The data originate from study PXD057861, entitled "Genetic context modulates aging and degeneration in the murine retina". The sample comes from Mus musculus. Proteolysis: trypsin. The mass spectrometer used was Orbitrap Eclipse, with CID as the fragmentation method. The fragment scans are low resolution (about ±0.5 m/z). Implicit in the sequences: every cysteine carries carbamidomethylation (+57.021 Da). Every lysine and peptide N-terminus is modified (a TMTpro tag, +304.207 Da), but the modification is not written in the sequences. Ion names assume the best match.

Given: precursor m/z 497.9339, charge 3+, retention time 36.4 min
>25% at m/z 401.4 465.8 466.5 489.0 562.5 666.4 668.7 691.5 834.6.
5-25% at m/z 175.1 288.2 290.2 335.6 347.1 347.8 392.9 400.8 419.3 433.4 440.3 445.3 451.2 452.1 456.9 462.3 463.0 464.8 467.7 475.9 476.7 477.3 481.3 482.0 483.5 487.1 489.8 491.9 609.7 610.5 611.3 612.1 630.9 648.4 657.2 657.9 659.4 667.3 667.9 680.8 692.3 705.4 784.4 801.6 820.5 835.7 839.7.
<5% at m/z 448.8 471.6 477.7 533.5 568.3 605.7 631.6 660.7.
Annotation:
175.1	y1 +R
419.3	y3 +PF
801.6	y6 +PER
401.4	y6^2
465.8	y7^2 +E
433.4	b2 +GA
562.5	b3 +E
691.5	b4 +E
659.4	b9^2
456.9	y7-H2O^2
692.3	b4 iso1
Possible sequences:
1) GAEEPERPFR, probability 0.98
Formula: C59[13C]7H103N17[15N]2O20; Theoretical neutral mass: 1490.7802 Da; Mass error: -0.2 ppm; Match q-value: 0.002; Organism: Mus musculus; Neutral mass: 1490.780 Da